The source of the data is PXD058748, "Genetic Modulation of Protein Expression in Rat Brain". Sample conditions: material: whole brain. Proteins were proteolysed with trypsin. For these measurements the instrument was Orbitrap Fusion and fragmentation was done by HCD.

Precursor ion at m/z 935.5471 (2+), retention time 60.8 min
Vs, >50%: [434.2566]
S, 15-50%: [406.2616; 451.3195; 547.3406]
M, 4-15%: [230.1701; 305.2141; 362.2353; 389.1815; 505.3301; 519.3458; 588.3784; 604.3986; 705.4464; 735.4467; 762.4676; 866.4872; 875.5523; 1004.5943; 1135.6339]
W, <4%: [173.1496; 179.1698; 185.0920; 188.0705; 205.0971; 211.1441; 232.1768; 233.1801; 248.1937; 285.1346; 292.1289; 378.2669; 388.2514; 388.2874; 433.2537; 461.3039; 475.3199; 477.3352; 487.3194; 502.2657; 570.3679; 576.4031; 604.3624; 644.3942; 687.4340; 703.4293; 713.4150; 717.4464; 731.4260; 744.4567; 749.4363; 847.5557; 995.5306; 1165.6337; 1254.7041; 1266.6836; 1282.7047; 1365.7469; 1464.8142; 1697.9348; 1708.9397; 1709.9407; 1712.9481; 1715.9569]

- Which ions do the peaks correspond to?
  cleaved tag	305.21
a1	378.27
b1	406.26
y1	451.32
a2	477.34
b2-H2O	487.32
b2	505.33
y2-H2O	570.37
a3	576.40
y2	588.38
b3	604.40
b4-H2O	687.43
b4	705.45
y3	735.45
b5-H2O	744.46
b5	762.47
a6	847.56
y4	866.49
b6	875.55
y5	995.53
b7	1004.59
b8	1135.63
y7	1165.63
a9	1254.70
y8	1266.68
b9	1282.70
y9	1365.75
y10	1464.81

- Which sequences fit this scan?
  (tmtpro)-TVVTGIEMFHK(tmtpro)
P(correct): 90%

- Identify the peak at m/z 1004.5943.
  The signal at m/z 1004.5943 corresponds to b7, namely the first 7 residues (TVVTGIE), charge 1+.

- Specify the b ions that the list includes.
  b1, b2, b3, b4, b5, b6, b7, b8 and b9.

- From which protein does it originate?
  Elongation factor Tu, mitochondrial (Tufm, P85834), residues 301 to 311.

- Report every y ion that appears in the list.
  y1, y2, y3, y4, y5, y7, y8, y9 and y10.